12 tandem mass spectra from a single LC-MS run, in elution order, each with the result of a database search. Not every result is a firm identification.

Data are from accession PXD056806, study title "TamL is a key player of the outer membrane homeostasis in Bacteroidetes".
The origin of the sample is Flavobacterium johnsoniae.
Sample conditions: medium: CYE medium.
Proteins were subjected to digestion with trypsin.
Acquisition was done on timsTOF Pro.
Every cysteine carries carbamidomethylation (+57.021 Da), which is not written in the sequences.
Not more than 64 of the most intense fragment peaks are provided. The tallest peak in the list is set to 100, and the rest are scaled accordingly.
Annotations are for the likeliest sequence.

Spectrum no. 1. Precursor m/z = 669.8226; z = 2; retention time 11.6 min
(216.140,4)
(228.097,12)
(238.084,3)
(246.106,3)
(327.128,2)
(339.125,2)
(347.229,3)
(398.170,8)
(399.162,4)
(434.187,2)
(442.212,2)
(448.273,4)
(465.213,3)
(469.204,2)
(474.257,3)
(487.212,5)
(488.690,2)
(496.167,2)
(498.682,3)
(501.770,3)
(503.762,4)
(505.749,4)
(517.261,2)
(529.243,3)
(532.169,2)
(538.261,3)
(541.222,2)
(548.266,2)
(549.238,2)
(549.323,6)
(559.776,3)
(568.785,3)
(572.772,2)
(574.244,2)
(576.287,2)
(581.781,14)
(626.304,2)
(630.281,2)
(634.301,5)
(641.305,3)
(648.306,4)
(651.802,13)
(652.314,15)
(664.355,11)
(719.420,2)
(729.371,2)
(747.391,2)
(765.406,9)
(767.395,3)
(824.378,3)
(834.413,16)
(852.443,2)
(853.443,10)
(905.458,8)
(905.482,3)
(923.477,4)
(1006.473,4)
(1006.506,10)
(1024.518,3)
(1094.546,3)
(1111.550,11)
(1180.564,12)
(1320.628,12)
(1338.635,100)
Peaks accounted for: prec (1338.64) | y8-H2O (834.41) | y12-H2O 2+ (581.78) | b3 (228.10) | y12 (1180.56) | y11 (1111.55) | y6 (664.36) | y10-H2O (1006.51) | y7 (765.41) | b5-H2O (398.17) | y9-H2O (905.46) | y5 (549.32) | b6 (487.21) | y9 (923.48) | y4 (448.27) | y10-H2O 2+ (503.76) | y3 (347.23) | y10 (1024.52) | b6-H2O (469.20) | y13 2+ (626.30) | y7-H2O (747.39) | y8 (852.44) | b7 (574.24)
Proposed peptides:
- SAS(-h2o)STASTDTTLSK: 50%
- SASST(-h2o)ASTDTTLSK: 20%
- SASS(-h2o)TASTDTTLSK: 10%
- none of these: 20%

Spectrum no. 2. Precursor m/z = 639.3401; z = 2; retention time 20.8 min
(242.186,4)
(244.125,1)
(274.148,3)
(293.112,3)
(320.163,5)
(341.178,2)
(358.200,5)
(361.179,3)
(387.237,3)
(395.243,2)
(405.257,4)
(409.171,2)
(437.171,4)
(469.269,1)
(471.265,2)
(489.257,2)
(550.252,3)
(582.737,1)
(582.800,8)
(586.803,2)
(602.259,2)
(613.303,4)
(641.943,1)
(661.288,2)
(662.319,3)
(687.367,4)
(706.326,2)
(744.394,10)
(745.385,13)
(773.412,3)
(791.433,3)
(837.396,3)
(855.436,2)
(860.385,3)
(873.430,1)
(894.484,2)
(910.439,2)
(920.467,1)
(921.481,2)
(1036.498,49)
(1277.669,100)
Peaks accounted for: prec (1277.67) | y9 (1036.50) | y7 (744.39) | y10 2+ (582.80) | b2 (242.19) | y6 (687.37) | internal YEGS (437.17) | b3 (405.26) | b7-H2O (773.41) | b7 (791.43) | b3-H2O (387.24) | y3-NH3 (341.18) | y8-H2O (855.44) | y8 (873.43) | b8 (920.47) | y2-NH3 (244.13)
Proposed peptides:
- LKYEGSIEPNK: 99%
Modifications: none
Chemical formula: C57H92N14O19
Monoisotopic mass: 1276.6663 Da
Mass error: -0.5 ppm
Protein's organism: Flavobacterium johnsoniae
Cleavage: one end was not made by the enzyme

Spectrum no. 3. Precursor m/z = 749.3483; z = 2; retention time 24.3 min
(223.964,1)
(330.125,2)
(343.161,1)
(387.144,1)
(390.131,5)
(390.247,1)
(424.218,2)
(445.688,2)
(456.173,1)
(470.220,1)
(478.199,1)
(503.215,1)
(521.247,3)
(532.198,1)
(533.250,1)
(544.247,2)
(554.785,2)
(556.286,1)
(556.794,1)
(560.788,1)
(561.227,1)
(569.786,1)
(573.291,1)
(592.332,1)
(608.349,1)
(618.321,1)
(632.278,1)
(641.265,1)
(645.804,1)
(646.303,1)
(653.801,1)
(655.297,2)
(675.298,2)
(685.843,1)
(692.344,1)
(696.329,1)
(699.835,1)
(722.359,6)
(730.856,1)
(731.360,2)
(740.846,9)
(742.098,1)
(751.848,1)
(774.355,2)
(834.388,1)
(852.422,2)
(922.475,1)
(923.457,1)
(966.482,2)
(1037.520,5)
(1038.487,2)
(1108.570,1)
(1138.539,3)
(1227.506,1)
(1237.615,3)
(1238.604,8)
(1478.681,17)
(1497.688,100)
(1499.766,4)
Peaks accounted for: prec (1497.69) | prec-NH3 2+ (740.85) | b3 (390.13) | y10 (1037.52) | y12 (1237.62) | y11 2+ (554.79) | y9 (966.48) | b8 2+ (445.69) | y6 (608.35) | b5 (532.20) | y11 (1108.57)
Proposed peptides:
- EMEAADKDFAATAK: 65%
- none of these: 35%

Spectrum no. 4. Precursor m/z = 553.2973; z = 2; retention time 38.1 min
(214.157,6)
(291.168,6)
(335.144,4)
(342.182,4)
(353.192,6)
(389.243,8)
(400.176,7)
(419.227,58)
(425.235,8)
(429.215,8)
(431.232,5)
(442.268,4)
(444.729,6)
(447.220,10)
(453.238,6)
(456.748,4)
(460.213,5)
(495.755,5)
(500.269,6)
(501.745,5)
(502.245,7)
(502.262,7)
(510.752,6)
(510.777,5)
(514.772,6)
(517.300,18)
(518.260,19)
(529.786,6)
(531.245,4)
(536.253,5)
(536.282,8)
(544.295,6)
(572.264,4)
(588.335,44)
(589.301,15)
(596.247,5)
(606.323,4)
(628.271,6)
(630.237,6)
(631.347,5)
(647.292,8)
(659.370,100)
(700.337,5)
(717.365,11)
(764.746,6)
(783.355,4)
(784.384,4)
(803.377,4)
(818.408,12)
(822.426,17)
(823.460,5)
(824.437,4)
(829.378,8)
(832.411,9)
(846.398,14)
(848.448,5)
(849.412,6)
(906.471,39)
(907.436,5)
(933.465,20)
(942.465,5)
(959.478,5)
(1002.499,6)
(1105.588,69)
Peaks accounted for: y6 (659.37) | prec (1105.59) | a4 (419.23) | y5 (588.34) | b5 (518.26) | y4 (517.30) | y7 (822.43) | b6 (589.30) | b8 (846.40) | a8 (818.41) | b7 (717.37) | b4 (447.22) | y3 (389.24) | b4-H2O (429.22) | b8-NH3 (829.38) | y4-NH3 (500.27) | prec-H2O 2+ (544.30) | y8-NH3 2+ (444.73) | y8 2+ (453.24) | b7-NH3 (700.34) | b9-NH3 (942.47) | b9 (959.48)
Proposed peptides:
- SLT(-h2o)YAAQELK: 70%
- S(-h2o)LTYAAQELK: 20%

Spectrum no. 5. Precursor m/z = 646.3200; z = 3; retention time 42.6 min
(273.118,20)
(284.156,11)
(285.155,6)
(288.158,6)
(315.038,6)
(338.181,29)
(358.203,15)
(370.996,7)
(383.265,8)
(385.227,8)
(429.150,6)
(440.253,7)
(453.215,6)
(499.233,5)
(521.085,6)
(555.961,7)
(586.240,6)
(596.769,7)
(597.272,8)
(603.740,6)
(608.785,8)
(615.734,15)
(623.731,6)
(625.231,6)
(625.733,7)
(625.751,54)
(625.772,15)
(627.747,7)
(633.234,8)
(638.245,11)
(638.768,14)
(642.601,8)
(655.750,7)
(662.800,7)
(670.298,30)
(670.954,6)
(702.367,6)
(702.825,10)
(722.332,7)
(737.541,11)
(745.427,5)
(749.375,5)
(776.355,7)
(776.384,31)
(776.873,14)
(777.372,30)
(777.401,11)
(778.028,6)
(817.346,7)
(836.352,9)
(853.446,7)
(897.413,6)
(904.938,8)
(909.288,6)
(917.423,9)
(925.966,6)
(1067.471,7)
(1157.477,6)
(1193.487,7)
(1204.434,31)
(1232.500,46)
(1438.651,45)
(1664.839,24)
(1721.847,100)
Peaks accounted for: y15 (1721.85) | y12 (1438.65) | y13 2+ (776.38) | y11 2+ (670.30) | y14 (1664.84) | b4 (273.12) | y10 2+ 13C (597.27) | internal GIIV (383.27) | y7-H2O (817.35) | y10 2+ (596.77) | b8 (745.43)
Proposed peptides:
- SGAGIIVFNDKN(deam)GYHSEK: 45%
- SGAGIIVFN(deam)DKNGYHSEK: 10%
- none of these: 45%

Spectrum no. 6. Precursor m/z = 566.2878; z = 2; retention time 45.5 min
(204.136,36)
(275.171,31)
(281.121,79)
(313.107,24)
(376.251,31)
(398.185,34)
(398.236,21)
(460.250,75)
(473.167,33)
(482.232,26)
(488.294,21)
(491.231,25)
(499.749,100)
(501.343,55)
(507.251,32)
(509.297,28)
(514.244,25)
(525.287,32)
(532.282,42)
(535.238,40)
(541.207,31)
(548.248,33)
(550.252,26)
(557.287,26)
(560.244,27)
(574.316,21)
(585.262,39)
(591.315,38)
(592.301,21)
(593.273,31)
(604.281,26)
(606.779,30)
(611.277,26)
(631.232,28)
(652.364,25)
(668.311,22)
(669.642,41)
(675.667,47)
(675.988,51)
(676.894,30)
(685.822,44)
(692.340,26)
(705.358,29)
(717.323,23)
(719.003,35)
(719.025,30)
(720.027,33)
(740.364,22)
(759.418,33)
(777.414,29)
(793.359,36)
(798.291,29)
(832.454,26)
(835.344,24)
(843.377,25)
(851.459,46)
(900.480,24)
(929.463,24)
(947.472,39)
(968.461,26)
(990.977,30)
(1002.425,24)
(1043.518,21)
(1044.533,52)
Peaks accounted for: y5 (501.34) | y10 (1044.53) | y9 (947.47) | y2 (204.14) | y3 (275.17) | b6 (631.23) | y8-H2O (832.45) | prec-H2O 2+ (557.29) | y9-H2O (929.46)
Proposed peptides:
- SPN(-nh3)YDAIIAGK: 30%
- none of these: 70%

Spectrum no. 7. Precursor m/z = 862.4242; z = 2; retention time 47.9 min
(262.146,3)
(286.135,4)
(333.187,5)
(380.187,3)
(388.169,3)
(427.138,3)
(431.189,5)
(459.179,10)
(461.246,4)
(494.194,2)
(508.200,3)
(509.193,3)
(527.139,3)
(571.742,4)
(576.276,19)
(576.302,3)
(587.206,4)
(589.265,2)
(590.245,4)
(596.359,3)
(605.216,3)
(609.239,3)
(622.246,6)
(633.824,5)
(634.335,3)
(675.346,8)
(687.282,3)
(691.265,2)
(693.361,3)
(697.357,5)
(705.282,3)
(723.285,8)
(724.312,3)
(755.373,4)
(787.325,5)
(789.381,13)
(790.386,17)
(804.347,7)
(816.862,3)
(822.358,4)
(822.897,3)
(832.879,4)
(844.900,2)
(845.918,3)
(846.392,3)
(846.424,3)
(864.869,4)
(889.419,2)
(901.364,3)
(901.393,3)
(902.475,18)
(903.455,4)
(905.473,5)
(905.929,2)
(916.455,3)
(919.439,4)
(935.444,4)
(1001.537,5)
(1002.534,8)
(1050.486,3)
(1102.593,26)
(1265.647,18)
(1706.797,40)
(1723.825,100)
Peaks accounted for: prec (1723.83) | y10 (1102.59) | y5 (576.28) | y8 (902.48) | y11 (1265.65) | y7 (789.38) | b4 (459.18) | y6 (675.35) | b6 (723.29) | b7-H2O (804.35) | b5 (622.25) | y12 2+ (697.36) | a4 (431.19) | y9 (1001.54) | y3 (333.19) | y4 (461.25) | b8 (935.44) | b7 (822.36) | b6-H2O (705.28) | b5-NH3 (605.22)
Proposed peptides:
- N(deam)TNQYTVLNVDQASR: 55%
- NTN(deam)QYTVLNVDQASR: 30%
- none of these: 15%

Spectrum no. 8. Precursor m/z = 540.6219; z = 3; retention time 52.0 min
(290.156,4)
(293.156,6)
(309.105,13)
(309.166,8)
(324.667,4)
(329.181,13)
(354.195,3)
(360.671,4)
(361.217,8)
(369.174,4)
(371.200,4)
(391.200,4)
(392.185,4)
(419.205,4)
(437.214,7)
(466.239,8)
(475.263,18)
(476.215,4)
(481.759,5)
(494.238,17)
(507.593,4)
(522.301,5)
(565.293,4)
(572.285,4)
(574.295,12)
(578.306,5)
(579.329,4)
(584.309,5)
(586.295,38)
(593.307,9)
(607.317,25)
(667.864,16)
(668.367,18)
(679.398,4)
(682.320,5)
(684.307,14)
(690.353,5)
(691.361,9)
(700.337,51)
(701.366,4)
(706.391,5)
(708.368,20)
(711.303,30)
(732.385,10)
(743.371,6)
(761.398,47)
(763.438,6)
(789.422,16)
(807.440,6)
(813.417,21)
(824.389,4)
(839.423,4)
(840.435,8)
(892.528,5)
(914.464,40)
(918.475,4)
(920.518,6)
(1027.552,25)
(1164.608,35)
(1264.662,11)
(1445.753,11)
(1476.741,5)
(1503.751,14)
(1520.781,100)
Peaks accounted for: y14 (1520.78) | y6 (700.34) | y8 (914.46) | y5 (586.30) | y10 (1164.61) | y9 (1027.55) | y7 (813.42) | y4 (475.26) | y12 2+ 13C (668.37) | y12 2+ (667.86) | b8-H2O (789.42) | y14-NH3 (1503.75) | internal TLN (329.18) | y10-NH3 2+ (574.30) | b14 (1445.75) | y13 2+ (732.39) | b6 (593.31) | y3 (361.22) | internal EGIH (437.21) | b9 (920.52) | b8 (807.44) | y6-H2O (682.32) | b7 (706.39) | a9 (892.53)
Proposed peptides:
- VGEGIHLTLNE(-h2o)NSVR: 90%
Modifications: dehydration on E11
Chemical formula: C69H114N22O23
Monoisotopic mass: 1618.8427 Da
Mass error: +0.7 ppm
Protein's organism: Flavobacterium johnsoniae

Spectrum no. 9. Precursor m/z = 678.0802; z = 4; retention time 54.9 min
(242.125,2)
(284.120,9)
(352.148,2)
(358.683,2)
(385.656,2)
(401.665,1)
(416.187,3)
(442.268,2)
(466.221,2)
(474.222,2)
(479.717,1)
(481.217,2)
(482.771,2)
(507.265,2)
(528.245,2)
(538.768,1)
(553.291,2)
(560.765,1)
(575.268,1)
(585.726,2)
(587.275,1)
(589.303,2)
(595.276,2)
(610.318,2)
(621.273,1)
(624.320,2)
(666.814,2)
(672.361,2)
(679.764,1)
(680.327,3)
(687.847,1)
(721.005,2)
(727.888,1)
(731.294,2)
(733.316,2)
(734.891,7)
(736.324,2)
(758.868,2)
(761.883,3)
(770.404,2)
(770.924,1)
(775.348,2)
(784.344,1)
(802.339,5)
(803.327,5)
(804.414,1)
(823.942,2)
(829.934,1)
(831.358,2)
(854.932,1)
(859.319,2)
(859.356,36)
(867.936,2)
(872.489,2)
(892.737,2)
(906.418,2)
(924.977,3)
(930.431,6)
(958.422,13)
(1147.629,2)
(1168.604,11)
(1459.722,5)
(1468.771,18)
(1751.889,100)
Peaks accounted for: y16 (1751.89) | b9 (859.36) | y13 (1468.77) | b10 (958.42) | y13 2+ (734.89) | a10 (930.43) | b8 (802.34) | y14-NH3 2+ (761.88) | b4 (416.19) | b7 (731.29) | a9 (831.36) | y16-NH3 2+ (867.94) | y8 (872.49) | y10 (1147.63) | y14 2+ (770.40) | b11 2+ (528.25) | b10 2+ (479.72) | b8 2+ (401.67) | b13 2+ (621.27)
Proposed peptides:
- SGDREDAAGVPDAPSHFQHTAGLVFK: 90%
Modifications: none
Chemical formula: C118H177N35O39
Monoisotopic mass: 2708.2943 Da
Mass error: -1.0 ppm
Protein's organism: Flavobacterium johnsoniae
Cleavage: one end was not made by the enzyme

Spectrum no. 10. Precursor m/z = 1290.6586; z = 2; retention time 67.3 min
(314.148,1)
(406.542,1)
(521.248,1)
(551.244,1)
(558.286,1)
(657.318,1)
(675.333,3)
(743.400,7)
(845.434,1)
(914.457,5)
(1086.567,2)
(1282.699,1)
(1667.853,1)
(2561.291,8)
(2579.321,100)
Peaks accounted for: y7 (743.40) | b11 (914.46) | b8 (675.33) | y10 (1086.57) | b8-H2O (657.32)
Proposed peptides:
- SASVASATPAAPAN(deam)PTVELTPELAEGK: 35%
- SASVASATPAAPANPTVELTPELAEGK picked at isotope +1: 20%
- none of these: 45%

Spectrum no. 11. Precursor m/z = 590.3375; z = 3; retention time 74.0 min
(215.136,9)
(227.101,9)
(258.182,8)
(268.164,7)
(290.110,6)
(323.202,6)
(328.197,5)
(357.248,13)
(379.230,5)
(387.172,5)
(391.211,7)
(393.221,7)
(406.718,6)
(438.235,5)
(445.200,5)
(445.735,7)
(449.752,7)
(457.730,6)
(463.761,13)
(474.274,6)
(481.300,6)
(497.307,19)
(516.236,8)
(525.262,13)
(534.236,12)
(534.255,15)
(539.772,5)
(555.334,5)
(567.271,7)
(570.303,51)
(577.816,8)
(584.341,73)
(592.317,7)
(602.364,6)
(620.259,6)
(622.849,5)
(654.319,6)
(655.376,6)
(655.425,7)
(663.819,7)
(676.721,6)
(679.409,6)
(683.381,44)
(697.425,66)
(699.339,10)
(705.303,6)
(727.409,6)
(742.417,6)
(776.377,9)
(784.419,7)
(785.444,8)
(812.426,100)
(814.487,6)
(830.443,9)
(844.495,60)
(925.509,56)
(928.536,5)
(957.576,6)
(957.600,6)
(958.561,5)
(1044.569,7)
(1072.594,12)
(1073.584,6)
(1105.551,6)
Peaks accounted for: b7 (812.43) | y6 (584.34) | y7 (697.43) | y8 (844.50) | b8 (925.51) | b5 (570.30) | b6 (683.38) | y5 (497.31) | y3 (357.25) | b7 2+ (406.72) | y9 (957.58) | y7-H2O (679.41)
Proposed peptides:
- LRNEGIEIFLSGT(-h2o)PIK: 75%
- LRNEGIEIFLS(-h2o)GTPIK: 10%
Protein's organism: Flavobacterium johnsoniae

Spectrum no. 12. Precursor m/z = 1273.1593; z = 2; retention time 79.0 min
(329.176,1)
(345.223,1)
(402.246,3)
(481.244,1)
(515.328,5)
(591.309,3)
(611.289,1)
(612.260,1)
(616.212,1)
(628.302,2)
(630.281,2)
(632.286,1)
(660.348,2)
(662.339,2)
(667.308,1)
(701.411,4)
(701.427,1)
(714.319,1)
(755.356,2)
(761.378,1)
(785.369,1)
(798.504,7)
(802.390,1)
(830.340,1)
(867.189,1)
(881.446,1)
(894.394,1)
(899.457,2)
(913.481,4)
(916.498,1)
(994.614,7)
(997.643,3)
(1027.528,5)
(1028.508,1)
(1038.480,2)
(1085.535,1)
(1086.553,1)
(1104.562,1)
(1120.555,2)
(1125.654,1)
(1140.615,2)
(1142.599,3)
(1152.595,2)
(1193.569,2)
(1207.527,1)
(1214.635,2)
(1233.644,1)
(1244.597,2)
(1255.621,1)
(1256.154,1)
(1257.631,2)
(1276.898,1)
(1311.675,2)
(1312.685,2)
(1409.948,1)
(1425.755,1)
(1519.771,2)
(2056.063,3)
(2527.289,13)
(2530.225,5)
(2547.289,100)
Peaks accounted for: y9 (1027.53) | y5 (515.33) | y6 (701.41) | y8 (913.48) | y19 (2056.06) | b5 (591.31) | y4 (402.25) | b10 (1120.56) | y12 (1312.69) | b6-H2O (660.35) | y10 (1140.62) | y20 2+ (1085.54) | y11 (1255.62) | y19 2+ (1028.51) | b7-H2O (761.38) | y3 (345.22) | b11 (1233.64) | y13 (1425.76)
Proposed peptides:
- YVINTSTNNIIGN(deam)INPDWIGGIR: 90%
- YVINTSTNNIIGNINPDWIGGIR picked at isotope +1: 5%
Modifications: deamidation on N13
Chemical formula: C113H177N31O36
Monoisotopic mass: 2544.2973 Da
Mass error: +2.7 ppm
Protein's organism: Flavobacterium johnsoniae